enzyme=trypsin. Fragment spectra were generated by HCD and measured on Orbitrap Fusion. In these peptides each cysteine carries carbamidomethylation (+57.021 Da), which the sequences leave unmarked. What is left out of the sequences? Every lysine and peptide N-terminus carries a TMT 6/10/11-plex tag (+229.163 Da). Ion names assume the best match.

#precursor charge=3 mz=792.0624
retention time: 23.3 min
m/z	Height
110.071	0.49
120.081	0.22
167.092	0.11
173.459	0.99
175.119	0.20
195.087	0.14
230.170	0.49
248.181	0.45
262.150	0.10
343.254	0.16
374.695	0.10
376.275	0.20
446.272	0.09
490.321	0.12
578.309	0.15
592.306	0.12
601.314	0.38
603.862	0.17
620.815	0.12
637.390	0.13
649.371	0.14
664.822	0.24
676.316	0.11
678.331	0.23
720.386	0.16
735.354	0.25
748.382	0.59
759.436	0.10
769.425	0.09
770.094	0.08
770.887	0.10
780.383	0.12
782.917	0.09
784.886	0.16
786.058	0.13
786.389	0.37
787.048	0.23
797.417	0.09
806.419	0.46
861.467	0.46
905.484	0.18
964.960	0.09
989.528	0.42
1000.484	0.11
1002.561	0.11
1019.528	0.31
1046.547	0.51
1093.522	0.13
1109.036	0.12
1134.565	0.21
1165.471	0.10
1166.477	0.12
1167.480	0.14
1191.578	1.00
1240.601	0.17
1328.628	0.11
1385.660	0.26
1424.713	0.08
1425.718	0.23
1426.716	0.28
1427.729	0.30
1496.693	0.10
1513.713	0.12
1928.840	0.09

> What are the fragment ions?
110.071: immonium H, 120.081: immonium F, 167.092: int GH-CO, 175.119: y1+, 195.087: int GH, 230.170: cleaved tag, 262.150: y2+, 446.272: y4+, 592.306: b8++, 601.314: b3+, 620.815: b9++, 664.822: y12++, 678.331: b10++, 720.386: a4+, 735.354: b11++, 748.382: b4+, 784.886: b12++, 786.058: parent-H2O+++, 786.389: parent-NH3+++, 806.419: y7+, 861.467: b5+, 905.484: y8+, 964.960: b15++, 989.528: b6+, 1000.484: b16++, 1019.528: y9+, 1046.547: b7+, 1134.565: y10+, 1191.578: y11+, 1328.628: y12+, 1385.660: y13+, 1496.693: y14-NH3+, 1513.713: y14+

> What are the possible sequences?
EQNFLQGHGN(+0.98)NVSCLAISR
Chance of being right: 99%
Alternative assignments: none